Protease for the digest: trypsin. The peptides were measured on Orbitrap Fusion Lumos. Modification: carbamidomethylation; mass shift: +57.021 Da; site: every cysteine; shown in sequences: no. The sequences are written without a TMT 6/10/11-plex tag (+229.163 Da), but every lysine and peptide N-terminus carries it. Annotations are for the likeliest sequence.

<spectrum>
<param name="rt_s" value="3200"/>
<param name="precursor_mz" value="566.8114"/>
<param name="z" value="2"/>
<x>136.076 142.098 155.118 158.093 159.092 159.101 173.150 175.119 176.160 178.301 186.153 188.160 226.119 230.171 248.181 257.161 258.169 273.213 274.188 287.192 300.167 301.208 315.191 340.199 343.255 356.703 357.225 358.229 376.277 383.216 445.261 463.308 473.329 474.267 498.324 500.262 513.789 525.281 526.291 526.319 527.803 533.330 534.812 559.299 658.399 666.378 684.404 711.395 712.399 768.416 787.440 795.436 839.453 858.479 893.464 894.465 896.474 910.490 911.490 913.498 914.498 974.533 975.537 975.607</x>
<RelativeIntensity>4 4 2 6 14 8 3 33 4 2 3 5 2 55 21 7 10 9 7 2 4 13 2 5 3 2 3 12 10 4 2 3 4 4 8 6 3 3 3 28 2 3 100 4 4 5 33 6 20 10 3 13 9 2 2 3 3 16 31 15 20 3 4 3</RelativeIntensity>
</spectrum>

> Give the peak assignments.
175.119 is y1 | 274.188 is y2 | 301.208 is b1 | 358.229 is b2 | 526.319 is b4 | 712.399 is b5 | 158.093 is y1-NH3 | 257.161 is y2-NH3 | 357.225 is y3-CH4SO | 711.395 is y6-CH4SO | 768.416 is y7-CH4SO | 795.436 is b6-CH4SO | 273.213 is a1 | 498.324 is a4 | 684.404 is a5 | 534.812 is precursor-CH4SO²⁺ | 226.119 is int. GPA | 159.092 is immonium W | 230.171 is cleaved tag

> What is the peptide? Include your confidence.
AGPAWM[+15.9949]VR (prob. 0.99)